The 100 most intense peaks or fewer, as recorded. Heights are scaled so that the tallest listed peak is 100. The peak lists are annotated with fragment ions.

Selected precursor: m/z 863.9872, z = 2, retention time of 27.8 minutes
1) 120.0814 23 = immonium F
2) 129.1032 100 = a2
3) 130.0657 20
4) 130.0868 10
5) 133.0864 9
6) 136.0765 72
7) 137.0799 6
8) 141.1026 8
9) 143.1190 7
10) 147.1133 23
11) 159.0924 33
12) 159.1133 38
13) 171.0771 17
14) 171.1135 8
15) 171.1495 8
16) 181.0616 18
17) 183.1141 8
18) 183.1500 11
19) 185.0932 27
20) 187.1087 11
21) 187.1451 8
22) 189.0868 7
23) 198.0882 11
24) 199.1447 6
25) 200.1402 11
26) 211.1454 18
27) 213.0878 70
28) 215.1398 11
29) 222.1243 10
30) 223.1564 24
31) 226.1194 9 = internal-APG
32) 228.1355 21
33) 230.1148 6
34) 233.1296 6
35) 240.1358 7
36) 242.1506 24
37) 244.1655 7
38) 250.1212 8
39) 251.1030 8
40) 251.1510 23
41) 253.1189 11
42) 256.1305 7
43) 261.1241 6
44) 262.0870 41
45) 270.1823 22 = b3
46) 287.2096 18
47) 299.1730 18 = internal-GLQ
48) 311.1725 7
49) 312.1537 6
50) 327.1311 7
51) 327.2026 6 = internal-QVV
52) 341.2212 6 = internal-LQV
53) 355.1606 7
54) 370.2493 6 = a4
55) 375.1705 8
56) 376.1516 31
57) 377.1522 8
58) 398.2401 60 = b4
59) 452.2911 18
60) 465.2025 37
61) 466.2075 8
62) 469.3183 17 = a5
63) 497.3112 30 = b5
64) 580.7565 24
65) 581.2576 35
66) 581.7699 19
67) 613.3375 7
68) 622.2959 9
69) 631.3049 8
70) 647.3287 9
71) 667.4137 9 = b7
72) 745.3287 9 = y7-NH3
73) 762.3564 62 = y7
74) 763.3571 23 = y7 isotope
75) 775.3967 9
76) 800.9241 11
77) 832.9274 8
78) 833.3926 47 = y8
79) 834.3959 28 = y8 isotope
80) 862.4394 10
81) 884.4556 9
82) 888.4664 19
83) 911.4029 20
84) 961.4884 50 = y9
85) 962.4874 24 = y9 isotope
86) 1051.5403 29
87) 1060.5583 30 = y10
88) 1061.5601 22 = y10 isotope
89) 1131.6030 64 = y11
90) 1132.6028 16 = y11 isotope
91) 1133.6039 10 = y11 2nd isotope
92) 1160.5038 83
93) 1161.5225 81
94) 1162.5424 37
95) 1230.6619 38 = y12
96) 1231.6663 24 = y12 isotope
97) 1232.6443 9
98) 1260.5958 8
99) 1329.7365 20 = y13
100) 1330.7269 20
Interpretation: VGLQVVAVKAPGFGDNR
Probability: 99%
Calculated monoisotopic mass: 1725.9526 Da | Backbone bonds with an ion: 8 of 16 | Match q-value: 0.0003 | From protein: 60 kDa heat shock protein, mitochondrial (HSPD1, P10809) | Protein positions: 293-309 | Neutral mass: 1725.960 Da | Order not shown by the fragments: V1-L3, P11-R17

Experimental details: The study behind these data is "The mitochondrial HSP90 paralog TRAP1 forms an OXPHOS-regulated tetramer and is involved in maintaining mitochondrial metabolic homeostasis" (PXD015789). The biological material was derived from Homo sapiens. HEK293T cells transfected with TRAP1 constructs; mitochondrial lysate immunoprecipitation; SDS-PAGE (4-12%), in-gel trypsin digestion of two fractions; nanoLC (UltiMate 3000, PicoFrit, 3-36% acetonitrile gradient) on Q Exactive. The sample: strain: HEK293T; material: mitochondrial lysate pull-down; treatment: bait: TRAP1 wild type. Protein digestion was performed with trypsin. The spectra come from Q Exactive, and fragmentation was by HCD.